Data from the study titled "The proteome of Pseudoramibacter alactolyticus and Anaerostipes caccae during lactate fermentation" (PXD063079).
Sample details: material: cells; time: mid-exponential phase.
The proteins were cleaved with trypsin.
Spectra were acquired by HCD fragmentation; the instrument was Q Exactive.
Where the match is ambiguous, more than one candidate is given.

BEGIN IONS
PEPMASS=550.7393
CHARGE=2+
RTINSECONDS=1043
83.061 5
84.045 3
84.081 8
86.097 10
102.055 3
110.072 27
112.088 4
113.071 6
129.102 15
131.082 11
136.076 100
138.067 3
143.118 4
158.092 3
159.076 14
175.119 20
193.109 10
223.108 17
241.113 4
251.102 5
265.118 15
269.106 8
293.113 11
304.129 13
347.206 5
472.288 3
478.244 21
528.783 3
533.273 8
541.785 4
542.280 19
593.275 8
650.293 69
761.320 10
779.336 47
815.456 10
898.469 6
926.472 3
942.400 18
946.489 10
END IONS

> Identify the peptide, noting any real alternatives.
ASYEGDMTAR, 99%

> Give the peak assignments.
84.045 -> E-H2O immonium; 102.055 -> E immonium; 112.088 -> R-NH3 immonium; 131.082 -> a2; 136.076 -> Y immonium; 158.092 -> y1-NH3; 159.076 -> b2; 175.119 -> y1; 223.108 -> internal-SY-CO; 251.102 -> internal-SY; 265.118 -> internal-YE-CO; 293.113 -> internal-YE; 304.129 -> b3-H2O; 347.206 -> y3; 478.244 -> y4; 593.275 -> y5; 650.293 -> y6; 761.320 -> y7-H2O; 779.336 -> y7; 942.400 -> y8

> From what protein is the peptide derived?
NADPH-dependent butanol dehydrogenase (adh, B0ME48, Anaerostipes caccae), residues 227 to 236.

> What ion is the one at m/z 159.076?
That peak, m/z 159.076, is b2: the first 2 residues (AS), charge 1+.

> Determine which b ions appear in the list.
b2.